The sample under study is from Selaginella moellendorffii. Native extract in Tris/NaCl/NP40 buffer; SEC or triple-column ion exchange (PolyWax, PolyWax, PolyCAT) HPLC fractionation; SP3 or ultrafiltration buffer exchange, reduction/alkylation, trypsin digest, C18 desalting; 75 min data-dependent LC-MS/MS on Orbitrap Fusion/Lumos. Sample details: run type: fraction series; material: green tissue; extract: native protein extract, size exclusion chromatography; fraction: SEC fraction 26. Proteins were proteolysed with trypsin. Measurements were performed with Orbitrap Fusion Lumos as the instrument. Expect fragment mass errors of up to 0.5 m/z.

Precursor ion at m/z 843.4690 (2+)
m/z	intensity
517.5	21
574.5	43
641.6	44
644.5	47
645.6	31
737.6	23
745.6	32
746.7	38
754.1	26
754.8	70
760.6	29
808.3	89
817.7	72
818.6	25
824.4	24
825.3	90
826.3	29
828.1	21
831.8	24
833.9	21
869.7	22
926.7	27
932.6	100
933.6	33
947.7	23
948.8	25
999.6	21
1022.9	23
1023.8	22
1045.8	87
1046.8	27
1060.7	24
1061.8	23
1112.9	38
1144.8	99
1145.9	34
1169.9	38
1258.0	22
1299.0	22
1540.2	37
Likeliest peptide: ILAMIVLDGWGEQIK
Certainty: 99%
Other contenders: none
Mods: none
Error: +0.7 ppm
Share of listed intensity explained: 57%
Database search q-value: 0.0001
Precursor neutral mass: 1684.923 Da
Interpreted peaks: y(4) (517.5); y(5) (574.5); b(6) (641.6); b(7) (754.8); y(6) (760.6); y(7) (817.7); y(7) iso1 (818.6); b(8) (869.7); b(9) (926.7); y(8) (932.6); y(8) iso1 (933.6); y(9) (1045.8); y(9) iso1 (1046.8); b(10) (1112.9); y(10) (1144.8); y(10) iso1 (1145.9); b(11) (1169.9); y(11) (1258.0); b(12) (1299.0); b(14) (1540.2)